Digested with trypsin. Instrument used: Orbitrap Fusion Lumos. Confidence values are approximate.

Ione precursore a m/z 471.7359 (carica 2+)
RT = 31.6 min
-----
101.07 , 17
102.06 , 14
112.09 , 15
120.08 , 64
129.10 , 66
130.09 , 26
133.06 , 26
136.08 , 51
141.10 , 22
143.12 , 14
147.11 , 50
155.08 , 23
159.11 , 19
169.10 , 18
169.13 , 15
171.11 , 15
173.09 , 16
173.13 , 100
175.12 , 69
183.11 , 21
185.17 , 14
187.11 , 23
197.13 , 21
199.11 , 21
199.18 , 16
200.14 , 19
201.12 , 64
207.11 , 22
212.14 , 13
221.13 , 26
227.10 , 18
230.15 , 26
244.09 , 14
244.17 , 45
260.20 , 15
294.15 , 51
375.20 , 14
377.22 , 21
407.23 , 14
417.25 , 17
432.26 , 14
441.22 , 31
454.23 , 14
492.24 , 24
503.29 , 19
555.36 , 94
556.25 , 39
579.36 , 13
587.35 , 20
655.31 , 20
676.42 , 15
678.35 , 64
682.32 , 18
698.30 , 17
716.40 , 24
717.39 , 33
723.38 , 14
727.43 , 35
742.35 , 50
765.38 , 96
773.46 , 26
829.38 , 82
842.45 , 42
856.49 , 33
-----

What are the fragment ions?
147.11 y1+ +K, 294.15 y2+ +M(ox), 441.22 y3+ +F, 556.25 y4+ +D, 655.31 y5+ +V, 742.35 y6+ +S, 829.38 y7+ +S, 201.12 b2+ +IS, 129.10 y1-H2O+, 130.09 y1-NH3+, 230.15 y2-CH4SO+, 377.22 y3-CH4SO+, 492.24 y4-CH4SO+, 678.35 y6-CH4SO+, 765.38 y7-CH4SO+, 183.11 b2-H2O+, 173.13 a2+, 120.08 imm(F)

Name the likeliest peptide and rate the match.
ISSVDFM(ox)K - confident, 99%